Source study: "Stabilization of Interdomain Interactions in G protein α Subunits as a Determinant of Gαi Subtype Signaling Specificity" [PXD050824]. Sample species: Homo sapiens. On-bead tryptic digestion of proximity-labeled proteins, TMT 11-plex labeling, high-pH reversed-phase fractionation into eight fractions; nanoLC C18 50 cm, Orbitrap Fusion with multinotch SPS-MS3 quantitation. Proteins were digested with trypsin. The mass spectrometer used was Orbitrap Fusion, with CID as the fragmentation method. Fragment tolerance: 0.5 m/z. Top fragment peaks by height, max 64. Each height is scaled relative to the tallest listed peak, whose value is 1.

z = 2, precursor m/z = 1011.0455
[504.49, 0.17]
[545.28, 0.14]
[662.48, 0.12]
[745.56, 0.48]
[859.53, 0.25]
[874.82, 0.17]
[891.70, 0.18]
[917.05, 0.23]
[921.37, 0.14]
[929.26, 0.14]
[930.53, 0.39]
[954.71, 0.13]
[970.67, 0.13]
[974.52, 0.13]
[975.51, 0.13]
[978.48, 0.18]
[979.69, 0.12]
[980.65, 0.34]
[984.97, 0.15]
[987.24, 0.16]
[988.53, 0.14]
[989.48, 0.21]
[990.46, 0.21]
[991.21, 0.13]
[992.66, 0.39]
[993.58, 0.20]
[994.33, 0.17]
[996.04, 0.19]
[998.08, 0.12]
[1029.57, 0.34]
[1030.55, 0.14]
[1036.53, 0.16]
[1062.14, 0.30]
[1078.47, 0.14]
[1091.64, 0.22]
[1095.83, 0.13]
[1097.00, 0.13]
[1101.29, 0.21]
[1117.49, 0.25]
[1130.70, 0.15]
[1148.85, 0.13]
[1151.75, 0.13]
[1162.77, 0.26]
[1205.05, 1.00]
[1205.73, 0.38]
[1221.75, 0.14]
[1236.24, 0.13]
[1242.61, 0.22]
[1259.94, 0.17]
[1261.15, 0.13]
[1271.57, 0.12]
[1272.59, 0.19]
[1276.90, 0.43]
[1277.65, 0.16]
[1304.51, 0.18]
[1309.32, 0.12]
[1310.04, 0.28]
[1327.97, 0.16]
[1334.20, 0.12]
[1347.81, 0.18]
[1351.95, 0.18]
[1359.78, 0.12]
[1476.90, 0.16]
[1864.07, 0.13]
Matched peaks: {"504.49": "y2+", "545.28": "b2+", "745.56": "b4+", "859.53": "b5+", "891.70": "y5+", "930.53": "b6+", "974.52": "y6-H2O+", "975.51": "y6-NH3+", "992.66": "y6+", "993.58": "y6+ isotope", "1029.57": "b7+", "1030.55": "b7+ isotope", "1091.64": "y7+", "1130.70": "b8+", "1162.77": "y8+", "1276.90": "y9+", "1476.90": "y11+"}
ID: (+229.16)-WESLNAVTSNWQK(+229.16) (0.99)
Calculated mass: 2020.0784 Da
Error: -1.0 ppm
Intensity explained: 32%
Bond coverage: 7 of 12
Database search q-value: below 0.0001
Taxon: Homo sapiens
Neutral mass: 2020.076 Da